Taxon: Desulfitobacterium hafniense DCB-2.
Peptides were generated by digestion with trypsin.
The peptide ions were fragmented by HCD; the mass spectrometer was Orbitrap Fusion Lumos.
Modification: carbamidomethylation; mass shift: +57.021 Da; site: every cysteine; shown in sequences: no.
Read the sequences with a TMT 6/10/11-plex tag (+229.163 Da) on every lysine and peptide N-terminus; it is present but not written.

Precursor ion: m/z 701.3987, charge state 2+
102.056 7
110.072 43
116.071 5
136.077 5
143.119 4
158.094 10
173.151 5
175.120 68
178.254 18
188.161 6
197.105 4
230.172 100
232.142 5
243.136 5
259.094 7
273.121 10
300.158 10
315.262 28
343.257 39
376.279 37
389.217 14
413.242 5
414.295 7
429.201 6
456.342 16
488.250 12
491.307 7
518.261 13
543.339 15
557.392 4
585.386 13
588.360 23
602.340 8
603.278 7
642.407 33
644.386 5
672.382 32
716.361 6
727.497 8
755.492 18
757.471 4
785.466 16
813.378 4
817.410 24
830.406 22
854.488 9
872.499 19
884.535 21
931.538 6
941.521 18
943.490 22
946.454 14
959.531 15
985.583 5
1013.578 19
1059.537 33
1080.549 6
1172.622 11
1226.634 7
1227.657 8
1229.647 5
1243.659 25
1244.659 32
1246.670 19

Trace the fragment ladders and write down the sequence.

The precursor sits at m/z 701.3987 with charge 2+, so the neutral mass is 1400.783 Da.

y ladder from the C-terminus, baseline water + proton = 19.018:
y1 175.120: +156.102 = R
y3 389.217: +214.097 = a mass that would fit D + V
y4 518.261: +129.044 = E
y ion 817.410: +299.149 = a mass that would fit L/I + W
y ion 946.454: +129.044 = E
y ion 1059.537: +113.083 = L/I
Mass difference, last y ion to MH+: 342.25 = L/I with the terminal +229.16

b ladder, starting at 1.007 for a proton, read from the N-terminus:
b1 343.257: +342.250 = L/I with the terminal +229.16
b2 456.342: +113.085 = L/I
b3 585.386: +129.044 = E
b4 642.407: +57.021 = G
b5 755.492: +113.085 = L/I
b6 884.535: +129.043 = E
b7 1013.578: +129.043 = E
MH+ - H2O - last b ion: 370.20 = an unresolved gap

So far the sequence reads LLEGLEE[214.097 Da]R, with masses in place of the unread parts. Any L could be I.

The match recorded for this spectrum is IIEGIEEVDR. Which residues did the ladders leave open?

VD accounts for the 214.097 gap (calc. 214.095).
Calculated mass 1400.771 Da; observed 1400.783 Da.

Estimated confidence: 99%
Annotated peaks: {"immonium E": 102.06, "y1-NH3+": 158.09, "y1+": 175.12, "intact tag": 230.17, "y2-NH3+": 273.12, "IEG internal": 300.16, "a1+": 315.26, "b1+": 343.26, "y3+": 389.22, "IEGI internal": 413.24, "EGIE internal": 429.20, "b2+": 456.34, "y4+": 518.26, "a3+": 557.39, "b3+": 585.39, "b4+": 642.41, "a5+": 727.50, "b5+": 755.49, "y7+": 817.41, "b6+": 884.54, "y8+": 946.45, "a7+": 985.58, "b7+": 1013.58, "y9+": 1059.54}
Probably mixed in: LAEELSSHLNIDETM[Oxidation]R, charge 3, m/z 701.70; its peaks: b2+ 414.30, b3+ 543.34, b4+ 672.38, b5+ 785.47, b6+ 872.50, b7+ 959.53